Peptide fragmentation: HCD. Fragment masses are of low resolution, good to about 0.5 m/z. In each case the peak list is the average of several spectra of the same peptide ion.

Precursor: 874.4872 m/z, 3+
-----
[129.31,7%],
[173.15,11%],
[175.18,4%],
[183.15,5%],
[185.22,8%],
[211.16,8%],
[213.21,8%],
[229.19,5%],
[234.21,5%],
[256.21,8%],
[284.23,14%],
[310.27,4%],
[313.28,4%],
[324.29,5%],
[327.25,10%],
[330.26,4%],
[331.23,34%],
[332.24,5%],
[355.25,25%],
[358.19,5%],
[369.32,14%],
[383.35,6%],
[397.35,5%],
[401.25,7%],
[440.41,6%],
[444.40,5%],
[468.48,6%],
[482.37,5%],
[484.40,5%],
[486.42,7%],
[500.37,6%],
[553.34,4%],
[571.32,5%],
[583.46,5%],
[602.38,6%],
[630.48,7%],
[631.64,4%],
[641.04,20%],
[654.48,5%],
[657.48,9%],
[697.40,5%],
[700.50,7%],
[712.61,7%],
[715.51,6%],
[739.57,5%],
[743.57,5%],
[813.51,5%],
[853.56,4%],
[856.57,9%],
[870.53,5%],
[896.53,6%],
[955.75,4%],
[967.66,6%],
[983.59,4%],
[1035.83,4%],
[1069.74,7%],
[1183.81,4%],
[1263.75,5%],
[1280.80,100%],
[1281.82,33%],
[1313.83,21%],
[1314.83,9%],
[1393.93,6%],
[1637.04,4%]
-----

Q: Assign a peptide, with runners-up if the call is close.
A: TVEAVAEITAPLLPMEQLLSAIPSK (secure, 99%)

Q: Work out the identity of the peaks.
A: 1280.80 = a13 | 331.23 = y3 | 1313.83 = y12 | 173.15 = a2 | 1314.83 = y12 13C | 657.48 = y12^2 | 401.25 = b4 | 700.50 = b7 | 602.38 = y6 | 967.66 = b10-H2O | 383.35 = b4-H2O | 500.37 = b5 | 715.51 = y7 | 571.32 = b6 | 444.40 = y4 | 183.15 = b2-H2O | 697.40 = y7-H2O | 482.37 = b5-H2O | 813.51 = b8 | 234.21 = y2 | 553.34 = b6-H2O | 1637.04 = y15 | 330.26 = b3